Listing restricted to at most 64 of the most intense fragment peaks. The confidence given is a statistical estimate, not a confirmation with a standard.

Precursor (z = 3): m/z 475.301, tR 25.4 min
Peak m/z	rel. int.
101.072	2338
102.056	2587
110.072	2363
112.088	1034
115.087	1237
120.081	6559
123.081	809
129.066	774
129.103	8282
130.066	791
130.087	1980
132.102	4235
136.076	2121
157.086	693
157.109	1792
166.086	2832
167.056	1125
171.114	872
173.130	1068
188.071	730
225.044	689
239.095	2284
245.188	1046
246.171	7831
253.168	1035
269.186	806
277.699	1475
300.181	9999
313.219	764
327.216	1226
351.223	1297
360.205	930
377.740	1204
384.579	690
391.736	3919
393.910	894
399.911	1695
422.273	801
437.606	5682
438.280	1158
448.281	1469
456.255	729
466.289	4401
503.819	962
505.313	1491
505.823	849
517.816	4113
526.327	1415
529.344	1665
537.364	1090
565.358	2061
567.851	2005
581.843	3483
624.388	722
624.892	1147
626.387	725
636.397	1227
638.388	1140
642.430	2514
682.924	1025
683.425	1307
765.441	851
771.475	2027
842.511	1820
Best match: RRLGVAEIRQLL 0.99
Calculated mass: 1422.8783 Da
Share of listed intensity explained: 36%
Bond coverage: 8 of 11
Protein match: Proteasome subunit alpha (prcA, A0A0K2GH61)
Location: 217-228
Species: Nitrospira moscoviensis
Order not shown by the fragments: L3-V5
Interpreted peaks:
immonium Q: 101.072
immonium E: 102.056
immonium R-17: 112.088
y1: 132.102
b2^2+: 157.109
y2: 245.188
b6^2+: 327.216
b7^2+: 391.736
b8^2+: 448.281
b4-17: 466.289
b9-17^2+: 517.816
b9^2+: 526.327
y4: 529.344
b5-17: 565.358
b10-17^2+: 581.843
b6-17: 636.397
b11-17^2+: 638.388
y5: 642.430
b7-17: 765.441
y6: 771.475
y7: 842.511

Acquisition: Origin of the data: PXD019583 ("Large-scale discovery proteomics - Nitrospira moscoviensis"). Sample species: Nitrospira moscoviensis. Recorded for this sample: strain: M-1; genome: NZ_CP011801.1; material: cells; medium: NOB mineral salts medium with nitrite; setting: membrane bioreactor, steady state; extract: membrane protein fraction (DDM solubilised). Cleavage enzyme: chymotrypsin. The peptides were measured on Q Exactive.